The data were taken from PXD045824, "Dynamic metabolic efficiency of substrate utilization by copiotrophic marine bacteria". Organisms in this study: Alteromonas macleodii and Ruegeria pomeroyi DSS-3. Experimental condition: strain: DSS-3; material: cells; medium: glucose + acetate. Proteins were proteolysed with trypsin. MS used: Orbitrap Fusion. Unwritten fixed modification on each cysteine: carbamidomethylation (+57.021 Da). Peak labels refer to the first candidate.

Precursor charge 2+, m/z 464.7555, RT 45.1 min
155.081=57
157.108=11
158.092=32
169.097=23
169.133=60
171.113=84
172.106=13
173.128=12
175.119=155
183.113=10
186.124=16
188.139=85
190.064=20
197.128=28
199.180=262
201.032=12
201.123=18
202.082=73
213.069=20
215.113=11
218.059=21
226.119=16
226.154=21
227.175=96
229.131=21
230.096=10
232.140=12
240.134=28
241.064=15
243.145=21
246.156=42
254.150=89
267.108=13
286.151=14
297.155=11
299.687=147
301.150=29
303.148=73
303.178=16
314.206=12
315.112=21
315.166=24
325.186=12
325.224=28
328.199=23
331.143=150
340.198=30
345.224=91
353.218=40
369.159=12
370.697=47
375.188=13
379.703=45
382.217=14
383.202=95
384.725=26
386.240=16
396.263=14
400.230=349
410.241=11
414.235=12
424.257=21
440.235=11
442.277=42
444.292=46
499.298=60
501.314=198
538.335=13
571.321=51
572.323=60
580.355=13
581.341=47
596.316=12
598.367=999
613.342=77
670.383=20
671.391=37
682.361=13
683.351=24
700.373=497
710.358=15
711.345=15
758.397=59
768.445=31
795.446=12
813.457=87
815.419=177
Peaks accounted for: y1 +R at 175.119, y2 +A at 246.156, y3 +V at 345.224, y4 +V at 444.292, y5 +G at 501.314, y6 +P at 598.367, y6^2+ at 299.687, y7 +C at 758.397, y7^2+ at 379.703, y8 +G at 815.419, b2 +LG at 171.113, b3 +C at 331.143, b7 at 683.351, y1-H2O at 157.108, y1-NH3 at 158.092, y2-NH3 at 229.131, y3-NH3 at 328.199, y6-NH3 at 581.341, a3 at 303.148, PG internal at 155.081, GC-CO internal at 190.064, GC internal at 218.059, PGV internal at 254.150, GCP internal at 315.112, PGVV internal at 353.218, PGVVA internal at 424.257
Proposed peptide: LGCPGVVAR, almost certain, 99%
Molecular formula: C39H69N13O11S
Matched intensity: 50%
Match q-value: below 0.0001
Organism: Ruegeria pomeroyi
Precursor neutral mass: 927.496 Da
Probably mixed in: ILSNVPAGR (2+, m/z 463.77): b2 at 227.175, y2 at 232.140, y3 at 303.178, b3 at 314.206, y4 at 400.230, y5 at 499.298, y6 at 613.342, y7 at 700.373, y8 at 813.457